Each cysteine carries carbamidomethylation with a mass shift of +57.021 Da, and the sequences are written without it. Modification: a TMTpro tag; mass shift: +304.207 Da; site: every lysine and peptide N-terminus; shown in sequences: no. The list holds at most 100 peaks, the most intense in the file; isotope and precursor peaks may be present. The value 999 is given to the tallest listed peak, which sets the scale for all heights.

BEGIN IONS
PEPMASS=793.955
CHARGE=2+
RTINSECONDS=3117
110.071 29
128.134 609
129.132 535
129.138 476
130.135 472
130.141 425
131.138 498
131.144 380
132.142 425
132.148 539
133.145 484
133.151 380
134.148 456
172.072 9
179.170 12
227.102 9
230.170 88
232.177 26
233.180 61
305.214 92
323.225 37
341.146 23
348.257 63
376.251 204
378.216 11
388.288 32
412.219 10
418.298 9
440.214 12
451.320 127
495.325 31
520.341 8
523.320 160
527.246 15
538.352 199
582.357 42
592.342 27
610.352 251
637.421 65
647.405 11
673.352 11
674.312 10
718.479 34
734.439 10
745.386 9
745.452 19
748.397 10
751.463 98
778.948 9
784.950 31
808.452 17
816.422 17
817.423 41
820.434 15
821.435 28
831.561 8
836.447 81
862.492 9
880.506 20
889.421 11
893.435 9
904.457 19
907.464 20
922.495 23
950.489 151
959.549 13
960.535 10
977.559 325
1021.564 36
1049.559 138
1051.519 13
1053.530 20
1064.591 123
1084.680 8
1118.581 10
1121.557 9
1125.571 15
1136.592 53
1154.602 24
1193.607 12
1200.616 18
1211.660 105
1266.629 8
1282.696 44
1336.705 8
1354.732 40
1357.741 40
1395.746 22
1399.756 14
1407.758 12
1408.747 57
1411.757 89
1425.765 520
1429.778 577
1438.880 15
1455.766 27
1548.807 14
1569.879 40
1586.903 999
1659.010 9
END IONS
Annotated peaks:
- parent, 1586.903
- reporter, 128.134
- reporter, 132.148
- reporter, 129.132
- reporter, 131.138
- reporter, 133.145
- reporter, 129.138
- reporter, 130.135
- reporter, 134.148
- reporter, 132.142
- reporter, 130.141
- reporter, 131.144
- reporter, 133.151
- y6, 977.559
- b3, 610.352
- b1, 376.251
- y2, 538.352
- b2, 523.320
- b6, 950.489
- b7, 1049.559
- y1, 451.320
- y7, 1064.591
- y8, 1211.660
- y4, 751.463
- whole tag, 305.214
- b5, 836.447
- y3, 637.421
- a1, 348.257
- b8, 1136.592
- a3, 582.357
- a7, 1021.564
- parent-H2O 2+, 784.950
- a2, 495.325
- b3-H2O, 592.342
- a6, 922.495
- internal PEN, 341.146
- y5, 880.506
- a5, 808.452
- internal PENVS, 527.246
- y6-H2O, 959.549
- internal PENV, 440.214
- y4-NH3, 734.439
- b8-H2O, 1118.581
- y6-NH3, 960.535
- y5-H2O, 862.492
- internal PE, 227.102
- y2-H2O, 520.341
Candidates:
* AFSPENVSK, probability 0.99
Theoretical neutral mass: 1585.8961 Da; Explained intensity: 80%; Bond coverage: 8 of 8; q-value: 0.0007; From protein: Pituitary adenylate cyclase-activating polypeptide type I receptor (Adcyap1r1, P32215); Position in protein: 425-433; Residues whose order the peaks leave open: none

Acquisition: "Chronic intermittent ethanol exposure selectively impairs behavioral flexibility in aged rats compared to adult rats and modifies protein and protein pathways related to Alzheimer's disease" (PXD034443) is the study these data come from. The biological material was derived from Rattus norvegicus. Conditions of this sample: material: hippocampus; time: aged (70 weeks old at start); tmt mix: ethanol gavage and water gavage rats; fraction: 6. Peptides were generated by digestion with trypsin. MS instrument: Q Exactive HF.